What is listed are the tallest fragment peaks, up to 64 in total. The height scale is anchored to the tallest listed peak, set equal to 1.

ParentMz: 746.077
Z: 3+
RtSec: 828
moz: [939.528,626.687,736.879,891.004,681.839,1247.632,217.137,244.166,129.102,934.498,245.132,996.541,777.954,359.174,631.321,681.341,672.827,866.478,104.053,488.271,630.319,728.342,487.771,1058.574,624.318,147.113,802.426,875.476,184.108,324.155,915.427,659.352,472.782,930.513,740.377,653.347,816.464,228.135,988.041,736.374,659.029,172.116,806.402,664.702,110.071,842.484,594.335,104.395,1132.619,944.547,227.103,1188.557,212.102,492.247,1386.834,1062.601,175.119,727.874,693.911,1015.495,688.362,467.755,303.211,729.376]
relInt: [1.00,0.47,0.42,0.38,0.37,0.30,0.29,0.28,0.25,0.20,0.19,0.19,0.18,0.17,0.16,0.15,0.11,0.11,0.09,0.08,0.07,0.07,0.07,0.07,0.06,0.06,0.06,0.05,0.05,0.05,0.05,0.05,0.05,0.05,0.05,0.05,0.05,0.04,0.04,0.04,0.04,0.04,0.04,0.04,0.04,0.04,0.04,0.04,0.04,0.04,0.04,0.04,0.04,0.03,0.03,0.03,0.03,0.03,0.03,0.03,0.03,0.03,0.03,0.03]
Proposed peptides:
* MLNPPEPAPVKKPSSPQYKK [probable, 90%]
Chemical formula: C102H166N26O28S
Calculated monoisotopic mass: 2235.2086 Da
Bond coverage: 9 of 19
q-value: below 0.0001
Protein: ParB-like partition protein (Amuc_0133, B2ULT3)
Residues: 225-244
Observed mass: 2235.209 Da
Order not fixed by the main ion series: M1-L2, P7-A8, P9-K11, P13-K19
Fragment annotation: 939.528: y17^2+; 626.687: y17^3+; 891.004: y16^2+; 217.137: a2; 129.102: y1-18; 934.498: y8; 245.132: b2; 996.541: y18^2+; 777.954: y14^2+; 359.174: b3; 104.053: immonium M; 147.113: y1; 184.108: internal NP-28; 324.155: internal PPE; 930.513: y17-18^2+; 228.135: internal LN; 988.041: y18-17^2+; 664.702: y18^3+; 842.484: y15^2+; 227.103: internal PE; 212.102: internal NP; 492.247: internal PPEPA; 1062.601: y9; 693.911: y12^2+; 467.755: y8^2+

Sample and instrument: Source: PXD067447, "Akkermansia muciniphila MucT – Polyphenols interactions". Source organism: Akkermansia muciniphila ATCC BAA-835. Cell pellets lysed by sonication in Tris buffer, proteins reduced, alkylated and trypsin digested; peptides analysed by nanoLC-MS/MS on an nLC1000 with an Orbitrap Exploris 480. Recorded for this sample: strain: MucT (ATCC BAA-835); material: cells; medium: basal medium; treatment: vehicle control; time: 21 h. enzyme=trypsin. Mass spectrometer: Orbitrap Exploris 480. Fragmentation method: HCD.